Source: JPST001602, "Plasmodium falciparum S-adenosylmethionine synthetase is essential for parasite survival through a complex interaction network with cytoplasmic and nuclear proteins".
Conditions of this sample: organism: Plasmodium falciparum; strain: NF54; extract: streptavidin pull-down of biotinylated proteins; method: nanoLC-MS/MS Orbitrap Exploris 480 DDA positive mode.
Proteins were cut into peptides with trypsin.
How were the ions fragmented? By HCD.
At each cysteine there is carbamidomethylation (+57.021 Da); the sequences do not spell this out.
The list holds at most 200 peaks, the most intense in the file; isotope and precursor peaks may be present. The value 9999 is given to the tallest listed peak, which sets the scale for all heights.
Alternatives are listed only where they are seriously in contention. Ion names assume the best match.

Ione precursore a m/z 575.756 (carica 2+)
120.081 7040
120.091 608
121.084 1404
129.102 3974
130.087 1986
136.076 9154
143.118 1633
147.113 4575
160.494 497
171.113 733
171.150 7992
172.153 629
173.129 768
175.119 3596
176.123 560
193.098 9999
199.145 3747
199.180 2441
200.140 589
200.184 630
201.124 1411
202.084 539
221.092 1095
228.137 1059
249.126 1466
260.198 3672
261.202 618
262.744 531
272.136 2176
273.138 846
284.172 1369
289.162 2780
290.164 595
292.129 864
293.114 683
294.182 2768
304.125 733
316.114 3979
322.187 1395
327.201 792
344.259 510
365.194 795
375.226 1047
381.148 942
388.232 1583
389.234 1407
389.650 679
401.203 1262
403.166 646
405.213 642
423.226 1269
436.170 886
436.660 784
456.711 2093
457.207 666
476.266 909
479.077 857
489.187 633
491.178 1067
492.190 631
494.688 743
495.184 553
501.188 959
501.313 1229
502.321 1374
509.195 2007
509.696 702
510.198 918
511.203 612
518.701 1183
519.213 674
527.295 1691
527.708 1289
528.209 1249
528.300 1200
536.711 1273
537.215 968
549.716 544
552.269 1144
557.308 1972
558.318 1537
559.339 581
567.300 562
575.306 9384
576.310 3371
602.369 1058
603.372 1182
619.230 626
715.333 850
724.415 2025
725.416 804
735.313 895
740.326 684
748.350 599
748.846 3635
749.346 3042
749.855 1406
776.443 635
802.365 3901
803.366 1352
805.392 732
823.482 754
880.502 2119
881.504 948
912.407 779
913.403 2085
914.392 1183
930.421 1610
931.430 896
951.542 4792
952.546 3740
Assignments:
147.113,y1
294.182,y2
423.226,y3
552.269,y4
715.333,y5
802.365,y6
930.421,y7
221.092,b2
129.102,y1-H2O
130.087,y1-NH3
405.213,y3-H2O
912.407,y7-H2O
913.403,y7-NH3
456.711,y7-H2O^2
193.098,a2
120.081,immonium F
136.076,immonium Y
121.084,immonium F isotope
803.366,y6 isotope
931.430,y7 isotope
Putative peptide: GYQSYEEFK
Reliability: near certain
Modifications: none; Calculated monoisotopic mass: 1149.4979 Da; Backbone bonds with an ion: 7 of 8; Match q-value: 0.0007; Residues whose order the peaks leave open: G1-Y2
Apparently also in the isolation window: VVAGVANALAHK, 2+, precursor 575.34. Ions: b2 199.145, y2 284.172, b4 327.201, y7 724.415, y8 823.482, y9 880.502, y10 951.542